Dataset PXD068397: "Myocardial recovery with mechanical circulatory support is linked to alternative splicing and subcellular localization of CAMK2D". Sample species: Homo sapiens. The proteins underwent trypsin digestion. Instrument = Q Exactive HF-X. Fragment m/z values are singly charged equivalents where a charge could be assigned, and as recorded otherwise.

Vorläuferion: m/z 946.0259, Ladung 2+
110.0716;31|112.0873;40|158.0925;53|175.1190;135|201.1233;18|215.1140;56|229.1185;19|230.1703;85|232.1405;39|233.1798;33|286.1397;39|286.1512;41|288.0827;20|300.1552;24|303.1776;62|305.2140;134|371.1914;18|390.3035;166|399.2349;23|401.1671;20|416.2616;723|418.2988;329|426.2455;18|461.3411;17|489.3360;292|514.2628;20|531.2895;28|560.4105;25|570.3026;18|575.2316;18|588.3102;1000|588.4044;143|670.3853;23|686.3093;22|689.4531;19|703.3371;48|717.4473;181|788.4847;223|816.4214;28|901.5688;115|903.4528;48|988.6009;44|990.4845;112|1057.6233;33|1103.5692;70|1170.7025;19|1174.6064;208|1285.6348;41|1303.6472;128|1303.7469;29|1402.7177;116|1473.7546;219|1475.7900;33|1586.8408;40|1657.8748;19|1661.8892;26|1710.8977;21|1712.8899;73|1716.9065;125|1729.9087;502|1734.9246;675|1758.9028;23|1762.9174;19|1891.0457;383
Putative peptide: (tmtpro)-LAVEALSSLDGDLAGR
P(correct): 0.99
Next best: none found
Modifications: a TMTpro tag on the N-terminus; Calculated monoisotopic mass: 1890.0383 Da; Share of listed intensity explained: 76%; From protein: Creatine kinase B-type (CKB, P12277); Species: Homo sapiens; Measured neutral mass: 1890.037 Da; Order taken from the database: none
Assignments: 112.0873 imm R-NH3 | 158.0925 y1-NH3 | 175.1190 y1 | 201.1233 LS internal | 215.1140 y2-NH3 | 229.1185 VE internal | 232.1405 y2 | 286.1397 LDG internal | 286.1512 y3-NH3 | 288.0827 DGD internal | 300.1552 AVE internal | 303.1776 y3 | 305.2140 whole tag | 371.1914 AVEA internal | 390.3035 a1 | 399.2349 y4-NH3 | 401.1671 LDGD internal | 416.2616 y4 | 418.2988 b1 | 461.3411 a2 | 489.3360 b2 | 514.2628 y5-NH3 | 531.2895 y5 | 560.4105 a3 | 570.3026 y6-H2O | 588.3102 y6 | 588.4044 b3 | 686.3093 y7-NH3 | 689.4531 a4 | 703.3371 y7 | 717.4473 b4 | 788.4847 b5 | 816.4214 y8 | 901.5688 b6 | 903.4528 y9 | 988.6009 b7 | 990.4845 y10 | 1057.6233 b8-H2O | 1103.5692 y11 | 1170.7025 b9-H2O | 1174.6064 y12 | 1285.6348 y13-H2O | 1303.6472 y13 | 1303.7469 b10 | 1402.7177 y14 | 1473.7546 y15 | 1475.7900 b12 | 1891.0457 precursor